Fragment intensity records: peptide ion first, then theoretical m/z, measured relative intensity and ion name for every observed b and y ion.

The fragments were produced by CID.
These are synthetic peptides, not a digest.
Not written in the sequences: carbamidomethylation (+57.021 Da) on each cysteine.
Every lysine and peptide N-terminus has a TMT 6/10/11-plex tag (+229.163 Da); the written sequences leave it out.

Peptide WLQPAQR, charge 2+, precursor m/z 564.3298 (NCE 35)
175.119|9 [y1]
303.178|2 [y2]
356.709|1 [y6++]
416.250|32 [b1]
471.267|33 [y4]
529.334|30 [b2]
599.326|16 [y5]
657.392|100 [b3]
712.410|53 [y6]
754.445|2 [b4]
825.482|25 [b5]
953.541|23 [b6]

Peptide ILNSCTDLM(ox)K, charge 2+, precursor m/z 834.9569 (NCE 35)
343.254|29 [b1]
376.276|14 [y1]
456.338|14 [b2]
570.381|14 [b3]
636.395|43 [y3]
1033.519|100 [b7]
1213.575|14 [y8]
1326.660|14 [y9]

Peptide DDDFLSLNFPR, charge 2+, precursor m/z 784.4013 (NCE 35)
272.172|4 [y2]
345.197|12 [b1]
419.240|4 [y3]
460.224|36 [b2]
533.283|5 [y4]
575.251|96 [b3]
646.367|6 [y5]
722.319|18 [b4]
733.399|15 [y6]
835.404|22 [b5]
846.483|12 [y7]
922.436|15 [b6]
993.552|100 [y8]
1035.520|8 [b7]
1108.579|38 [y9]
1149.562|22 [b8]
1223.605|15 [y10]
1296.631|15 [b9]
1393.684|5 [b10]

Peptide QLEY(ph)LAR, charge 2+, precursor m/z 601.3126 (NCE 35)
175.119|22 [y1]
246.156|9 [y2]
358.229|77 [b1]
359.240|18 [y3]
422.702|10 [y6++]
471.313|52 [b2]
731.312|20 [y5]
843.385|43 [b4]
844.396|100 [y6]
956.469|69 [b5]
1027.506|96 [b6]

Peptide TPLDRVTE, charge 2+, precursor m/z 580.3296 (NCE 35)
249.108|7 [y2]
331.218|39 [b1]
406.745|29 [b5++]
415.224|7 [y7++]
456.279|7 [b6++]
504.278|72 [y4]
506.803|35 [b7++]
541.355|13 [b3]
619.305|2 [y5]
656.382|69 [b4]
732.389|2 [y6]
812.483|2 [b5]
829.441|100 [y7]